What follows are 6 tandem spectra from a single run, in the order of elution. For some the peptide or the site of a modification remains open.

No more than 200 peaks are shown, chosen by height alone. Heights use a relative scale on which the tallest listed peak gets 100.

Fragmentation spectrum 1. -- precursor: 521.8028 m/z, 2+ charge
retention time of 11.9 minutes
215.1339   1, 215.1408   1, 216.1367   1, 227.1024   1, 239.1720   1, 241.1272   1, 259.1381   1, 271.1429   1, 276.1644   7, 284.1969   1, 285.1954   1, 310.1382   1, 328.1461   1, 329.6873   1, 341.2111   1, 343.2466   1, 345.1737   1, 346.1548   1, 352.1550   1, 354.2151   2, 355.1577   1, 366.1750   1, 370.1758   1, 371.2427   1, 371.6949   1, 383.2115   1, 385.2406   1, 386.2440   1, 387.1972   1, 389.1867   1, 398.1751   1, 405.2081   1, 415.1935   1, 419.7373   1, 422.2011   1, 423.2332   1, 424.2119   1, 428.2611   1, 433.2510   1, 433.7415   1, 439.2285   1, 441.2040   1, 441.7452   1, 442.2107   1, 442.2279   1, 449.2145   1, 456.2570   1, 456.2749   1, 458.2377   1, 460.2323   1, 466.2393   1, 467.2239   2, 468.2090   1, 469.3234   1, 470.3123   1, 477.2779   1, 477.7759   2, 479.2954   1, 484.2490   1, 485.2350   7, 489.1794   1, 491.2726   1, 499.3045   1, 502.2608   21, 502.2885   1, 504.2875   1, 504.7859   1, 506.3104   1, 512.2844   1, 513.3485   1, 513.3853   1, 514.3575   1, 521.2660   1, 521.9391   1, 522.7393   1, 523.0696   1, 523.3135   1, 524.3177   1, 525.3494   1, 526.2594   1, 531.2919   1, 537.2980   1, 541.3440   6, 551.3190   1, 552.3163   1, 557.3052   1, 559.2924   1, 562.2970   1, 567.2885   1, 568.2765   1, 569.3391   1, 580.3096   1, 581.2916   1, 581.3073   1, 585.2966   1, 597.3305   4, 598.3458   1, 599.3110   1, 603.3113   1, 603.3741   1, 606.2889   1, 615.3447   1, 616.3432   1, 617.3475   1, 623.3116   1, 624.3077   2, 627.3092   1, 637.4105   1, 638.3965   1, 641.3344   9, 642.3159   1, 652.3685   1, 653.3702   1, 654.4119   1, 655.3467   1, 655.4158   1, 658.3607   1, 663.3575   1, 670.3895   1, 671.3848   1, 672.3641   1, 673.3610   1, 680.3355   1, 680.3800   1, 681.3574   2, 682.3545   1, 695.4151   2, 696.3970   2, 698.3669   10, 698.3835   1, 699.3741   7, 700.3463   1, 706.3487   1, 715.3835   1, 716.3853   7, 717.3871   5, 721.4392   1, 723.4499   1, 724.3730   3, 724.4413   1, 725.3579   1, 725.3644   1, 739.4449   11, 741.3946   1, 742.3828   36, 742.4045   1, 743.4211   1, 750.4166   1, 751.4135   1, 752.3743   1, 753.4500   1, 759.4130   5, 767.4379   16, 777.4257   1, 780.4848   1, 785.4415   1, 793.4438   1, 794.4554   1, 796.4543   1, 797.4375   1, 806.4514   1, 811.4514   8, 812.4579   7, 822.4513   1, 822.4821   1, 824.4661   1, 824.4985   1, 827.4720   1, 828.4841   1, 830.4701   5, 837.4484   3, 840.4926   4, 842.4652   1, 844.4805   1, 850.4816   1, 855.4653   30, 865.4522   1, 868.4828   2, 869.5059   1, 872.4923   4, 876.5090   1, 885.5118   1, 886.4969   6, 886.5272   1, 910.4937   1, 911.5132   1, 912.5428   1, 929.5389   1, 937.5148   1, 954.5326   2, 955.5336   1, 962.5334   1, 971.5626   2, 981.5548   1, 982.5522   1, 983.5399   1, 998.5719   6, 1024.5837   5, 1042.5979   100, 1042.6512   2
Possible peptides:
  LGRTLPETR - 90%
Peaks accounted for: 1042.5979 is prec+ | 855.4653 is y7-NH3+ | 502.2608 is y4+ | 767.4379 is b7+ | 739.4449 is a7+ | 485.2350 is y4-NH3+ | 716.3853 is y6+ | 276.1644 is y2+ | 541.3440 is b5+ | 717.3871 is y6+ isotope | 840.4926 is a8+ | 872.4923 is y7+ | 597.3305 is y5-H2O+ | 868.4828 is b8+ | 484.2490 is y4-H2O+ | 259.1381 is y2-NH3+ | 456.2570 is y8-H2O++ | 638.3965 is b6+ | 513.3485 is a5+ | 405.2081 is y3+ | 328.1461 is int(PET) | 750.4166 is b7-NH3+ | 698.3835 is y6-H2O+ | 310.1382 is int(PET-H2O) | 850.4816 is b8-H2O+ | 387.1972 is y3-H2O+ | 615.3447 is y5+ | 428.2611 is b4+

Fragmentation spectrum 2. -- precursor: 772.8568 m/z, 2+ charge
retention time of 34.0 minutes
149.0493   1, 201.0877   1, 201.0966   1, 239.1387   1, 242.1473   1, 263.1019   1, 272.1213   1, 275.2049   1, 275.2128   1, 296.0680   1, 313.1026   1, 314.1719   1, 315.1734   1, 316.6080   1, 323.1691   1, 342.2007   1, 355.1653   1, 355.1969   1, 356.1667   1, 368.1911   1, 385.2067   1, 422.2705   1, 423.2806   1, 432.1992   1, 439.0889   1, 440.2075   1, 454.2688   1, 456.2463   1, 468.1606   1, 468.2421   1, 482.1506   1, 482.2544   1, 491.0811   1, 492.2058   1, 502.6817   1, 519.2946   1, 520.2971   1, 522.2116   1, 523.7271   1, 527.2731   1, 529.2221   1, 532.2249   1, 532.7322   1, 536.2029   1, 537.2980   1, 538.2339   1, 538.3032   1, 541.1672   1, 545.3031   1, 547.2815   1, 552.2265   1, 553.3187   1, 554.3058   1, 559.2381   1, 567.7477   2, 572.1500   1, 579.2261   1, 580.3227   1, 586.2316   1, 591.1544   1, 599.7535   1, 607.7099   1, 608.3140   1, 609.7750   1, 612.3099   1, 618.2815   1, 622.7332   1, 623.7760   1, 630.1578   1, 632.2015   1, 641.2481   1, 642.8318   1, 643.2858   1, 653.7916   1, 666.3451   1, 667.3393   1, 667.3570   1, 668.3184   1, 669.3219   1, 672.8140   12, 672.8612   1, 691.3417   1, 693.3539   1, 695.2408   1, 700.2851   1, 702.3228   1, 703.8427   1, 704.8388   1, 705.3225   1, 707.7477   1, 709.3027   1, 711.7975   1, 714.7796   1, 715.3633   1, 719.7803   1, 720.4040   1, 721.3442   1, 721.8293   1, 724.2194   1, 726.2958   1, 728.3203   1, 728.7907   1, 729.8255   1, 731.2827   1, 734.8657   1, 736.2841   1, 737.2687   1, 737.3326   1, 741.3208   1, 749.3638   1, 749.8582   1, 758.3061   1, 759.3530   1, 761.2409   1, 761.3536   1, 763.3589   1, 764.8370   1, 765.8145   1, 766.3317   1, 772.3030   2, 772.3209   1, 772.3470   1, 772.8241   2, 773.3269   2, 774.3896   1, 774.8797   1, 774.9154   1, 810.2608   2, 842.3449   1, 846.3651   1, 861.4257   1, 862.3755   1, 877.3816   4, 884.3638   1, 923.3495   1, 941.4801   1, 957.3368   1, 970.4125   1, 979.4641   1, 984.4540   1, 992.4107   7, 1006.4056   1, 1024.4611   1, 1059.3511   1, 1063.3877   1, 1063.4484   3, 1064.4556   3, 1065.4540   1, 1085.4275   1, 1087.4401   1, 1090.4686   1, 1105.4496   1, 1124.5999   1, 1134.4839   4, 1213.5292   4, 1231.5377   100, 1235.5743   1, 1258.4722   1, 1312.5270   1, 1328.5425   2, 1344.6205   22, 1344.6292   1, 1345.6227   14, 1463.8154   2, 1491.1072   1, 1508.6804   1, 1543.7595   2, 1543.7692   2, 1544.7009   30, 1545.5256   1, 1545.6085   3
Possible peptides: no peptide assigned

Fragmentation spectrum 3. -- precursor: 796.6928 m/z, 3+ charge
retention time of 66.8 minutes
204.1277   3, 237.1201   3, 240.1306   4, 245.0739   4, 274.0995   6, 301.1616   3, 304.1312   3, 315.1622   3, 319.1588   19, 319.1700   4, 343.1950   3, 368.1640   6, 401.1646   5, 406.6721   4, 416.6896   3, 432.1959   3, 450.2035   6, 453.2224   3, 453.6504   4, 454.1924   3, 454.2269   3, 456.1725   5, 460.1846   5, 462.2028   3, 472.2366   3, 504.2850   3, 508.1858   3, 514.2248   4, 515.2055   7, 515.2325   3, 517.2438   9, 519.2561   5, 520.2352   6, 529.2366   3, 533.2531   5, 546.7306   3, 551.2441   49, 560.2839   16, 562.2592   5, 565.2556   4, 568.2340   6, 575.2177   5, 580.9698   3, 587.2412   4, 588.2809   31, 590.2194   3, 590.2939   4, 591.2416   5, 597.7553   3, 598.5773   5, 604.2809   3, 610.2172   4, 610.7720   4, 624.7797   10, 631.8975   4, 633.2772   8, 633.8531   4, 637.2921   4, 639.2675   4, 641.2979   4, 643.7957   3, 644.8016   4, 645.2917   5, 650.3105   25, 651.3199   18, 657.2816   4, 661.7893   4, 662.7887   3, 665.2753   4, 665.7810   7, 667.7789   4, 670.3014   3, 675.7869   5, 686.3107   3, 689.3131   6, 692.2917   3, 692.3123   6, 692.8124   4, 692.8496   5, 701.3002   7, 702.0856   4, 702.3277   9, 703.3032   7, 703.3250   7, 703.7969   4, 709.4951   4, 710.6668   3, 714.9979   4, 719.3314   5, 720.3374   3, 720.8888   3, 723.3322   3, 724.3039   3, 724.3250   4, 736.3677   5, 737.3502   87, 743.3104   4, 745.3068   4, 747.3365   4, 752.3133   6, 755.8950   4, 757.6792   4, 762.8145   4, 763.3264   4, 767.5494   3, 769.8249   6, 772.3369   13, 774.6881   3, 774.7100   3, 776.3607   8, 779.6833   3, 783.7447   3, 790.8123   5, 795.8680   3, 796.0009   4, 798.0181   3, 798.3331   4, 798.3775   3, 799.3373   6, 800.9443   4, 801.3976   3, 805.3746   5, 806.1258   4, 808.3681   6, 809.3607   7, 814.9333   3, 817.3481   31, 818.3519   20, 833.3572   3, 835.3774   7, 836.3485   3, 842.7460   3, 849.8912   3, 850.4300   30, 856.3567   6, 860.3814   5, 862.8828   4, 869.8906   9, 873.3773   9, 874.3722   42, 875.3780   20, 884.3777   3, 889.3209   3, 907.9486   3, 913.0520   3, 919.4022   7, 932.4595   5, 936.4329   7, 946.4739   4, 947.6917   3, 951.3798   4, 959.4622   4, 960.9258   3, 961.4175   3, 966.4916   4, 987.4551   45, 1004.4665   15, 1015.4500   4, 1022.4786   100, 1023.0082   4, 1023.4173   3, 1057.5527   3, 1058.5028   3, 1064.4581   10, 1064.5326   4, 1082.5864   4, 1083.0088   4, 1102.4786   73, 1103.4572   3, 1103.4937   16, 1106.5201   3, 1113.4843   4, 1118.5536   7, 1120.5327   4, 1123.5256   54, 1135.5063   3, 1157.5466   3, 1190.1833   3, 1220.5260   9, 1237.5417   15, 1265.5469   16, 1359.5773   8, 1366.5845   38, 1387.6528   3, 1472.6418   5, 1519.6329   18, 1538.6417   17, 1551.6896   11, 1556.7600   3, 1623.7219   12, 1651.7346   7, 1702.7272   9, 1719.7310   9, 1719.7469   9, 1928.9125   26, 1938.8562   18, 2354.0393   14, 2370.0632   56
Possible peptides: unassigned

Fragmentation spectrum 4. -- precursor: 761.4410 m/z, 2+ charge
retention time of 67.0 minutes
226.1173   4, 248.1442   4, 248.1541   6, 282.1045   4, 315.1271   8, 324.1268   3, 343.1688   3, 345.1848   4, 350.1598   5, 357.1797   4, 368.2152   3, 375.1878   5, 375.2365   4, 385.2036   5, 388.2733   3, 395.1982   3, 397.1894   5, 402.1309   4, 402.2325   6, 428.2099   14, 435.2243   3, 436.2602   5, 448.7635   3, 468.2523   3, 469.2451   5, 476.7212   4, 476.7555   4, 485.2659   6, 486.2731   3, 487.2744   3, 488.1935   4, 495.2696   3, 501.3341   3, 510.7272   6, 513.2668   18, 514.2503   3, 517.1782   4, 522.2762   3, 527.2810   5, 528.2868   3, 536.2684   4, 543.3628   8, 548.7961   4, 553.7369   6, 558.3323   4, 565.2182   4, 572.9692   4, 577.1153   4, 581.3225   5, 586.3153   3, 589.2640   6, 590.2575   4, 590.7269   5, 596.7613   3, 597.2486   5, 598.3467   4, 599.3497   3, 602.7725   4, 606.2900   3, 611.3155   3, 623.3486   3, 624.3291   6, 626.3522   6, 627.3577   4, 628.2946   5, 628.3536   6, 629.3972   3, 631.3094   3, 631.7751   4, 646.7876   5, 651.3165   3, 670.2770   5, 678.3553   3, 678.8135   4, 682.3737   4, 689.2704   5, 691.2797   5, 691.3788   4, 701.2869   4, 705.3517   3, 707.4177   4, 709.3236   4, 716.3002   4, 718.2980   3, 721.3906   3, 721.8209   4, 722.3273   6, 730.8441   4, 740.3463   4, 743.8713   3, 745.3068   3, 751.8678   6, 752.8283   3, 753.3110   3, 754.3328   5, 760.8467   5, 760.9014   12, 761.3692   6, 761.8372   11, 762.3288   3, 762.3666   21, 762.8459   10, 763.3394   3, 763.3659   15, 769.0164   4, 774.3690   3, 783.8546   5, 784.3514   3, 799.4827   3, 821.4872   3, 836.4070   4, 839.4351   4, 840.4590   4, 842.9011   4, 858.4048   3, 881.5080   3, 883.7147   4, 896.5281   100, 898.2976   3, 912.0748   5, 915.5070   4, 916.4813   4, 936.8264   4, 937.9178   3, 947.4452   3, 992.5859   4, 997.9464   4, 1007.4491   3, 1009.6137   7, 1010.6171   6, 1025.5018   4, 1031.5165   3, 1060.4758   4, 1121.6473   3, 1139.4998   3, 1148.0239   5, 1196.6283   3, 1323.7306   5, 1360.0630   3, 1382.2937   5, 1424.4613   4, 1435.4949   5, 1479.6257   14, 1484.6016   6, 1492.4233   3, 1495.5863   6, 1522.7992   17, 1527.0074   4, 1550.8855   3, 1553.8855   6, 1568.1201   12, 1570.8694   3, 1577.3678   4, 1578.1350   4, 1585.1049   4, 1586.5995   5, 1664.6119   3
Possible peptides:
  VVADQIPQLVQGVR - 70%
Peaks accounted for: 896.5281 is y8+ | 513.2668 is b5+ | 428.2099 is int(ADQI) | 315.1271 is int(ADQ) | 1009.6137 is y9+ | 626.3522 is b6+ | 1010.6171 is y9+ isotope | 385.2036 is b4+ | 1323.7306 is y12+ | 558.3323 is y5+ | 627.3577 is b6+ isotope | 992.5859 is y9-NH3+ | 623.3486 is int(PQLVQG) | 799.4827 is y7+ | 448.7635 is y8++

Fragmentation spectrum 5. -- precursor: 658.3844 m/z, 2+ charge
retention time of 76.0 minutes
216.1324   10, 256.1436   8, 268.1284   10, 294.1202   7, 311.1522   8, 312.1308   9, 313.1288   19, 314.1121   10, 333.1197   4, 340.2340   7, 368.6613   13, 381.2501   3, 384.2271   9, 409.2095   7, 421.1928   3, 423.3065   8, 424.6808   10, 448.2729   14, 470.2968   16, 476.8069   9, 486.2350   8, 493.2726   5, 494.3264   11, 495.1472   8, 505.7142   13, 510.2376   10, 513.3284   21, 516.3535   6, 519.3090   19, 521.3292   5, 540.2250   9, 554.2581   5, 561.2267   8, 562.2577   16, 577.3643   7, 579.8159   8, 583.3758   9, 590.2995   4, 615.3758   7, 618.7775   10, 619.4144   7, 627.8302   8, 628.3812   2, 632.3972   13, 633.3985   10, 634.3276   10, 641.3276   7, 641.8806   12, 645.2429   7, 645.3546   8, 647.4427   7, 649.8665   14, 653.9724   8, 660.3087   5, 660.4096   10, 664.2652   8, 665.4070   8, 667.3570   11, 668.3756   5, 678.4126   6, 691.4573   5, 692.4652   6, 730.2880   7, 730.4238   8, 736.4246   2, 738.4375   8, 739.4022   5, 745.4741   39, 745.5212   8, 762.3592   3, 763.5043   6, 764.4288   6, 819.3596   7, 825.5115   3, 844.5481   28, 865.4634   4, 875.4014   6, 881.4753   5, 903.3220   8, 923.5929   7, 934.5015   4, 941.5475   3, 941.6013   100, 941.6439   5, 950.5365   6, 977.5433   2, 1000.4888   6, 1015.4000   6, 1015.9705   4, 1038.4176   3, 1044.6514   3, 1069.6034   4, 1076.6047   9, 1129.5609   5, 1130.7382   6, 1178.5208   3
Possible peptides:
  WSTPVIIATLSK - 98%
Peaks accounted for: 941.6013 is y9+ | 745.4741 is y7+ | 844.5481 is y8+ | 519.3090 is y5+ | 649.8665 is prec-NH3++ | 448.2729 is y4+ | 632.3972 is y6+ | 216.1324 is y2-H2O+ | 633.3985 is y6+ isotope | 615.3758 is y6-NH3+ | 923.5929 is y9-H2O+

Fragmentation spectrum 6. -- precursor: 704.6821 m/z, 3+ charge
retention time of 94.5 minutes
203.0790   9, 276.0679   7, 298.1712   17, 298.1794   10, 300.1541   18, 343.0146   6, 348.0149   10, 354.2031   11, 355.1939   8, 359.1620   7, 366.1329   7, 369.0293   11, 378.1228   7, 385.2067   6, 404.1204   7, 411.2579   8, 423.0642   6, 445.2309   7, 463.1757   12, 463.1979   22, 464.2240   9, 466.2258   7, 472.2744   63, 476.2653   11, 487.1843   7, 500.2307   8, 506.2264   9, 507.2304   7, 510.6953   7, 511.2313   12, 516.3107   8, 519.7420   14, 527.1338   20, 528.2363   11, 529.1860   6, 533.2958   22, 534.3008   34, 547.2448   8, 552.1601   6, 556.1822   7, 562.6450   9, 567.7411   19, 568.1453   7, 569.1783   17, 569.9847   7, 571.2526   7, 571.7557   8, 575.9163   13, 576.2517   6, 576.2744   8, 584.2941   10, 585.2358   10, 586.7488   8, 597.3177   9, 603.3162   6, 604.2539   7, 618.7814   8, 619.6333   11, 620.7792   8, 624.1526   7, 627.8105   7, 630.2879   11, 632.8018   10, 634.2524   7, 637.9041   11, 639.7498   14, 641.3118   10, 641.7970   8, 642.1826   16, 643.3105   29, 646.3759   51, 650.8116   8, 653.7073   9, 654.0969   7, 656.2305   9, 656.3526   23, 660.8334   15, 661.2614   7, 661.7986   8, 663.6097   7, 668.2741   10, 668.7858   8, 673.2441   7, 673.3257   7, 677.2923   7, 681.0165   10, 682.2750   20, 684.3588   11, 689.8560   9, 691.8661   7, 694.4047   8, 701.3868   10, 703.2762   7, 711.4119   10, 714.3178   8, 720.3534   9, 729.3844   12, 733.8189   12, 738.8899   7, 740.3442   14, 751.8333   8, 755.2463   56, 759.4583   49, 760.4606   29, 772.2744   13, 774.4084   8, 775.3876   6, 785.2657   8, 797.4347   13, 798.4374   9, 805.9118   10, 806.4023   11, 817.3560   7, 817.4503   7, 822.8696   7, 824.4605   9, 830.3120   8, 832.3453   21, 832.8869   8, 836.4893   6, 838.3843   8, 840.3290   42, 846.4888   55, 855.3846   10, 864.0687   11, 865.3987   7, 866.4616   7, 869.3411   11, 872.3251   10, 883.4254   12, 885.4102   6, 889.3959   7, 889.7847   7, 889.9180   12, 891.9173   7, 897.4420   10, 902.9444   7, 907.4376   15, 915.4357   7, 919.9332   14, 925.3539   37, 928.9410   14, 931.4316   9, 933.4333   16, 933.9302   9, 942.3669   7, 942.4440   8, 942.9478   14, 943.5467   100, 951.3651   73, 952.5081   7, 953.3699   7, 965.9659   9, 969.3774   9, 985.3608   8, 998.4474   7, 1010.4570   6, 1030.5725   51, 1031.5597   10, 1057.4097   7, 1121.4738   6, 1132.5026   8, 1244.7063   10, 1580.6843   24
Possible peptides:
  QETGSTDVLYMQLDLASLK - 40%
Peaks accounted for: 646.3759 is y6+ | 759.4583 is y7+ | 760.4606 is y7+ isotope | 931.4316 is b9+ | 604.2539 is b6+ | 359.1620 is b3+

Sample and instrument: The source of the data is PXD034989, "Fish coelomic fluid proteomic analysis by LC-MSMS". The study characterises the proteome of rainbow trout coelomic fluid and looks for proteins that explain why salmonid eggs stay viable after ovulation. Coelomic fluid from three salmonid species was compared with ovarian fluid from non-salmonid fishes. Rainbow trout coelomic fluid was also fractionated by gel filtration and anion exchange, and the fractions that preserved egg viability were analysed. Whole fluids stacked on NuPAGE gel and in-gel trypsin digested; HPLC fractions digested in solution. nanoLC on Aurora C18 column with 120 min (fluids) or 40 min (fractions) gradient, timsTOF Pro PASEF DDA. Proteolytic enzyme: trypsin. Acquired on timsTOF Pro.